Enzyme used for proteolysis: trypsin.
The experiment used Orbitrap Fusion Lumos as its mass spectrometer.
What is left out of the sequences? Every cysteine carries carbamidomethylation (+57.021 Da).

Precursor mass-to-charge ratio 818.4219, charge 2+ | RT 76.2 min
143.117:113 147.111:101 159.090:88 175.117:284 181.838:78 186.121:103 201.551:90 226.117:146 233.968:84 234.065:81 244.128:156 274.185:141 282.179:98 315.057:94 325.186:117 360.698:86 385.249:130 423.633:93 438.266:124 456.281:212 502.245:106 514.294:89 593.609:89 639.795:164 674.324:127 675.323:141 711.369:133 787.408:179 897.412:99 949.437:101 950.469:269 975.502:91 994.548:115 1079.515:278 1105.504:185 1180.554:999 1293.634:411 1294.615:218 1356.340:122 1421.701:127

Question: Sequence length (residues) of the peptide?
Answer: 13 amino acid residues.

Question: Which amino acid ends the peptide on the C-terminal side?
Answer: Arginine (R).

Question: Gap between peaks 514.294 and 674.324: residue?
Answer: The match is cysteine (C) with carbamidomethylation: gap 160.030, residue mass 160.031.

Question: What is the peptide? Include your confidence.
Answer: VDKITEYLCEPLR, 0.99

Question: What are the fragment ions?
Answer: y1 (175.117), int. DK (244.128), b3-H2O (325.186), y3 (385.249), b4-H2O (438.266), b4 (456.281), y4 (514.294), y5 (674.324), y11(2+) (711.369), y6 (787.408), y7 (950.469), y8 (1079.515), b9-NH3 (1105.504), y9 (1180.554), y10 (1293.634)

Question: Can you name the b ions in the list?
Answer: b4.